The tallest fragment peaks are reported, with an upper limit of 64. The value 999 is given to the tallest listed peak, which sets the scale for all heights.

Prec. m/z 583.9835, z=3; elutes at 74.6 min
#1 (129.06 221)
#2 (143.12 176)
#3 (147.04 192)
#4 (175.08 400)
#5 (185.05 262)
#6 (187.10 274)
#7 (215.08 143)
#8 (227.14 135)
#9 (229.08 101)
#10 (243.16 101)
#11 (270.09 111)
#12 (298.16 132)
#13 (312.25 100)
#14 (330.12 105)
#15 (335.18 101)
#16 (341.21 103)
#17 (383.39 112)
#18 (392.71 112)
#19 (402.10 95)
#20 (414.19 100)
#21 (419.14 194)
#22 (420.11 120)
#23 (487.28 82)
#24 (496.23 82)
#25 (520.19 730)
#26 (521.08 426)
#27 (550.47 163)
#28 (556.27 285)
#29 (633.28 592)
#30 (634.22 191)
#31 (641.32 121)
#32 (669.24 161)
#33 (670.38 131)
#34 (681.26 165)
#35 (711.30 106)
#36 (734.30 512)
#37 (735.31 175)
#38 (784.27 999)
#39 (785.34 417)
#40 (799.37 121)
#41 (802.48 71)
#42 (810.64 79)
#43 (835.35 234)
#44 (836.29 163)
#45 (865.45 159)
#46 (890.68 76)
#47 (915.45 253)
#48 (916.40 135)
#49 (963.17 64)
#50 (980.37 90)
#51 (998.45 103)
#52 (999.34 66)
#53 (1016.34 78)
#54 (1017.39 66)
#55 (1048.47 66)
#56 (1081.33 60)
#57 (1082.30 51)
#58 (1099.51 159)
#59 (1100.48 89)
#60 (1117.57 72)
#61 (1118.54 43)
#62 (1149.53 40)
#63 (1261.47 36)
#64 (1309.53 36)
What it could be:
#1 AGTRVALDMTTLTIMR	99%
PTMs: none | Chemical formula: C73H132N22O23S2 | Precursor mass error: +0.5 ppm | Intensity explained: 63% | Bonds covered: 11 of 15 | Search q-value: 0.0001 | Neutral mass: 1748.929 Da
Fragment matches: 129.06 b2 | 175.08 y1 | 243.16 b5 2+ | 335.18 b7 2+ | 392.71 b8 2+ | 402.10 y3-NH3 | 419.14 y3 | 520.19 y4 | 556.27 b6 | 633.28 y5 | 634.22 y5 isotope | 641.32 a7 | 669.24 b7 | 734.30 y6 | 735.31 y6 isotope | 784.27 b8 | 785.34 b8 isotope | 802.48 y14-H2O 2+ | 835.35 y7 | 836.29 y7 isotope | 915.45 b9 | 916.40 b9 isotope | 998.45 b10-H2O | 999.34 b10-H2O isotope | 1016.34 b10 | 1081.33 y9 | 1082.30 y9 isotope | 1099.51 b11-H2O | 1100.48 b11-H2O isotope | 1117.57 b11 | 1118.54 b11 isotope

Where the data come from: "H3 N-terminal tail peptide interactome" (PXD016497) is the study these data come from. The sample under study is from Xenopus laevis. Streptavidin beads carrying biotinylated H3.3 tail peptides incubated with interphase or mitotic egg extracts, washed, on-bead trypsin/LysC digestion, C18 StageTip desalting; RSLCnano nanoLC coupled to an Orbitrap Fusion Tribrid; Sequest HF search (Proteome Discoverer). Sample conditions: material: egg extract; extract: biotinylated H3.3 N-terminal tail peptide pull-down, streptavidin beads. Protease: trypsin. Fragmentation mode: HCD. Fragment masses are of low resolution, good to about 0.5 m/z.